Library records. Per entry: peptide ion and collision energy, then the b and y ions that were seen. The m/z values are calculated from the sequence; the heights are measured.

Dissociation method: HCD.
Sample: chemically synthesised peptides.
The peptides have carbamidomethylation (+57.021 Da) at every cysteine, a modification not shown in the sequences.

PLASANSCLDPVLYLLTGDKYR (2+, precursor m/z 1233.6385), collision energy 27
(175.119 11) = y1
(211.144 12) = b2
(282.181 14) = b3
(338.182 9) = y2
(369.213 8) = b4
(440.250 7) = b5
(466.277 24) = y3
(554.293 11) = b6
(638.326 17) = y5
(641.325 9) = b7
(739.373 28) = y6
(852.457 25) = y7
(914.440 9) = b9
(965.541 26) = y8
(1029.467 100) = b10
(1093.052 7) = y19²⁺
(1128.605 28) = y9
(1241.689 17) = y10
(1437.810 98) = y12
(1552.837 18) = y13
(1614.820 11) = b15

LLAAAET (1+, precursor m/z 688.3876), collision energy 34
(120.066 13) = y1
(227.175 5) = b2
(298.213 100) = b3
(320.145 9) = y3
(369.250 52) = b4
(391.182 8) = y4
(440.287 6) = b5
(569.329 15) = b6

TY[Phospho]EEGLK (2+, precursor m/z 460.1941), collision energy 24
(147.113 75) = y1
(260.197 7) = y2
(317.218 40) = y3
(345.085 81) = b2
(446.261 23) = y4
(474.127 26) = b3
(575.304 100) = y5
(603.170 15) = b4
(660.191 18) = b5
(773.275 7) = b6
(818.333 99) = y6

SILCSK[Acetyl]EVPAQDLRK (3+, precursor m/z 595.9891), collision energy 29
(147.113 3) = y1
(201.123 38) = b2
(303.214 2) = y2
(314.207 6) = b3
(414.240 27) = y7²⁺
(416.298 11) = y3
(463.775 5) = y8²⁺
(474.238 2) = b4
(528.296 3) = y9²⁺
(531.325 7) = y4
(613.349 9) = y10²⁺
(656.865 38) = y11²⁺
(659.383 7) = y5
(730.421 7) = y6
(731.376 3) = b6
(736.880 60) = y12²⁺
(793.422 79) = y13²⁺
(827.473 100) = y7
(860.418 3) = b7
(926.542 12) = y8
(1055.584 13) = y9
(1225.690 2) = y10
(1312.722 6) = y11

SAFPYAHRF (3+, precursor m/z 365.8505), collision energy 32
(159.076 16) = b2
(230.127 2) = y3²⁺
(265.645 2) = y4²⁺
(347.177 6) = y5²⁺
(395.703 43) = y6²⁺
(459.246 22) = y3
(469.238 3) = y7²⁺
(530.283 81) = y4
(693.347 100) = y5
(790.399 32) = y6

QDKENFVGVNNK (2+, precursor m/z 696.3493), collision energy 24
(147.113 12) = y1
(244.093 4) = b2
(261.156 24) = y2
(372.188 5) = b3
(375.199 57) = y3
(501.230 6) = b4
(531.289 100) = y5
(574.807 62) = y10²⁺
(615.273 14) = b5
(623.297 13) = b11²⁺
(630.357 44) = y6
(632.320 30) = y11²⁺
(762.342 11) = b6
(777.425 26) = y7
(861.410 24) = b7
(891.468 39) = y8
(1017.500 15) = b9
(1020.511 43) = y9
(1131.543 7) = b10
(1148.606 20) = y10
(1263.633 5) = y11